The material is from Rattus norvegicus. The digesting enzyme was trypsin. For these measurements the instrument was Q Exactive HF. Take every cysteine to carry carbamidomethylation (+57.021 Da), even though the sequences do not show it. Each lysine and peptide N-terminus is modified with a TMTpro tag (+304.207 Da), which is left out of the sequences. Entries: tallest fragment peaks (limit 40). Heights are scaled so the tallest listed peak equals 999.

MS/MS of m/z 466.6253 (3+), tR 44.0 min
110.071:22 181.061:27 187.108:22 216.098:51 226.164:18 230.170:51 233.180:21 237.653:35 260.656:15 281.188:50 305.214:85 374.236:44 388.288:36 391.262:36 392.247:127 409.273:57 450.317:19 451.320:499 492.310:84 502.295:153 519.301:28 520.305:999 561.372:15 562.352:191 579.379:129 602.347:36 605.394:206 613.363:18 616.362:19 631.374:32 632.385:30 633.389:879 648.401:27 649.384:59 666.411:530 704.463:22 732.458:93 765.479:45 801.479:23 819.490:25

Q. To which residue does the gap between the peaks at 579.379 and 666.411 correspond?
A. The gap comes to 87.032. The residue that fits is serine (S), residue mass 87.032.

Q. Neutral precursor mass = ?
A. Multiplying (m/z − 1.00728) by 3 gives a neutral mass of 1396.854 Da.

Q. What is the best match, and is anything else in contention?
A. SQLVSQK (confidence 0.99)

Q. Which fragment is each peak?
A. internal VS = 187.108 | internal SQ = 216.098 | y1(2+) = 226.164 | tag ion = 305.214 | y4-H2O(2+) = 374.236 | b1 = 392.247 | y1 = 451.320 | a2 = 492.310 | b2-H2O = 502.295 | b2 = 520.305 | y2-H2O = 561.372 | y2-NH3 = 562.352 | y2 = 579.379 | a3 = 605.394 | b3-NH3 = 616.362 | b3 = 633.389 | y3-H2O = 648.401 | y3-NH3 = 649.384 | y3 = 666.411 | a4 = 704.463 | b4 = 732.458 | y4 = 765.479 | b5-H2O = 801.479 | b5 = 819.490

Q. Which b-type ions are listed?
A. b1, b2, b3, b4 and b5.

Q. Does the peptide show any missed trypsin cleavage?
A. No.